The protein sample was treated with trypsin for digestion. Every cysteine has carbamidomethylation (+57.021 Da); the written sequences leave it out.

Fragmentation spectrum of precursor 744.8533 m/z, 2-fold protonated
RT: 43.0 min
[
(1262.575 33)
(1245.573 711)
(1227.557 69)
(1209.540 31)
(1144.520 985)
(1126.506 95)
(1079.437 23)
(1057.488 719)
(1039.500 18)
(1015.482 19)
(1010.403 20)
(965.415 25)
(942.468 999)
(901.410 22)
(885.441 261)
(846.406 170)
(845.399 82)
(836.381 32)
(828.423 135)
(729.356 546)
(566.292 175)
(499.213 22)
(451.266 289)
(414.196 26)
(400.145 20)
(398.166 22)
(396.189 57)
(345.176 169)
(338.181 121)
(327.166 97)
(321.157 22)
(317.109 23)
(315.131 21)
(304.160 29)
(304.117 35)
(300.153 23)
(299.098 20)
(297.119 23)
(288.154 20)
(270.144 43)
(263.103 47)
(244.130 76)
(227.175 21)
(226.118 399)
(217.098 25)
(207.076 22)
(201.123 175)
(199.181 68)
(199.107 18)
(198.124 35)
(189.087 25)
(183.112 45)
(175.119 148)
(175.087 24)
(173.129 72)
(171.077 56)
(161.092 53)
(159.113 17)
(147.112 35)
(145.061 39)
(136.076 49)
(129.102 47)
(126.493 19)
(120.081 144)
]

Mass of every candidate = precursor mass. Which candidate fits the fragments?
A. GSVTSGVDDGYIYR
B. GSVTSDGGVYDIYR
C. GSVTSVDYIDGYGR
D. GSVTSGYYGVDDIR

Candidate B: GSVTSDGGVYDIYR.

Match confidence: near certain, 99%
Fragment matches: 942.468 is y(8); 1144.520 is y(10); 1057.488 is y(9); 1245.573 is y(11); 729.356 is y(5); 226.118 is b(3)-H2O; 451.266 is y(3); 885.441 is y(7); 201.123 is VT internal; 566.292 is y(4); 345.176 is b(4); 175.119 is y(1); 828.423 is y(6); 338.181 is y(2); 327.166 is b(4)-H2O; 1126.506 is y(10)-H2O; 244.130 is b(3); 173.129 is VT-CO internal; 1227.557 is y(11)-H2O; 171.077 is TS-H2O internal; 161.092 is TS-CO internal; 136.076 is imm. Y; 183.112 is VT-H2O internal; 270.144 is SVT-H2O internal; 145.061 is b(2); 414.196 is b(5)-H2O; 189.087 is TS internal; 317.109 is SDGG internal; 321.157 is y(2)-NH3; 288.154 is SVT internal